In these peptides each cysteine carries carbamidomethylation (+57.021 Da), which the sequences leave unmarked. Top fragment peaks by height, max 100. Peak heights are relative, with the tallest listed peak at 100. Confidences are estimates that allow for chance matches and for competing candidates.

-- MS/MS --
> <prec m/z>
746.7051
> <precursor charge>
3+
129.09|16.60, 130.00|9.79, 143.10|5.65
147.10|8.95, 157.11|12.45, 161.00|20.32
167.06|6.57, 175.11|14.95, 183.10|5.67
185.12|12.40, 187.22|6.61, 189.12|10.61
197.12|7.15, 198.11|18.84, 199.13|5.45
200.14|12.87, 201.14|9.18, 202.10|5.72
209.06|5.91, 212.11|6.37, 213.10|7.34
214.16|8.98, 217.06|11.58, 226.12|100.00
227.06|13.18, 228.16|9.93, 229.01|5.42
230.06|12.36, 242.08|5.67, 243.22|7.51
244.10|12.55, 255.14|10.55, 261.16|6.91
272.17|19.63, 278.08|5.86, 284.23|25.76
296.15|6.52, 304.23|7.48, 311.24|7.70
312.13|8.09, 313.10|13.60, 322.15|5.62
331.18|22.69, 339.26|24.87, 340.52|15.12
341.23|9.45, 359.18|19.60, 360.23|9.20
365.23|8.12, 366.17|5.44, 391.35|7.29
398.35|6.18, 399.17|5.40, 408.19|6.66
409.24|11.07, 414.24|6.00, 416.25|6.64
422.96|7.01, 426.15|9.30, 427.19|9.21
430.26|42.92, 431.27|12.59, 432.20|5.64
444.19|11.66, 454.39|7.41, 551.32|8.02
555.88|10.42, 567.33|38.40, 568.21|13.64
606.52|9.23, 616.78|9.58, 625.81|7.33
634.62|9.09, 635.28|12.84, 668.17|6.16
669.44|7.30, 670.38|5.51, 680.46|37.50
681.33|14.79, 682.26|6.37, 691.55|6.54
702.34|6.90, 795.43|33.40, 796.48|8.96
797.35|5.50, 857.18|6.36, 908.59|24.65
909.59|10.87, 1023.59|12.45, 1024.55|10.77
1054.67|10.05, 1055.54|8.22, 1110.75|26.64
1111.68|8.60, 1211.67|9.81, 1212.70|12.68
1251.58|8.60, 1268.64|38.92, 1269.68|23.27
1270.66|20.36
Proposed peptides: {"TSPQLSENLGTSDLDLHASPR": "near certain"}
Modifications: none | Formula: C93H152N28O36 | Mass error: +0.5 ppm | Matched intensity: 38% | Backbone bonds with an ion: 14 of 20 | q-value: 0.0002 | From protein: Rho GTPase-activating protein 21 (Arhgap21, A0A8I6GDA1)
Identified fragments:
y1-H2O 157.11
y1 175.11
b2 189.12
y2-NH3 255.14
y2 272.17
y5++ 284.23
y3 359.18
y7++ 398.35
b4 414.24
y4 430.26
y4 isotope 431.27
y10++ or b11-H2O++ 555.88
y5 567.33
y5 isotope 568.21
y11++ 606.52
y12-H2O++ 625.81
y6 680.46
y6 isotope 681.33
y13++ 691.55
y7 795.43
y7 isotope 796.48
y8 908.59
y8 isotope 909.59
y9 1023.59
y11 1211.67
y12-NH3 1251.58
y12 1268.64
y12 isotope 1269.68

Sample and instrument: The sample was obtained from Rattus norvegicus. Recorded for this sample: material: cortical neuron lysate; time: 7 days in vitro; extract: GST-14-3-3 epsilon pull-down. Enzyme used for proteolysis: trypsin. For these measurements the instrument was Orbitrap Fusion. Fragment tolerance: 0.5 m/z.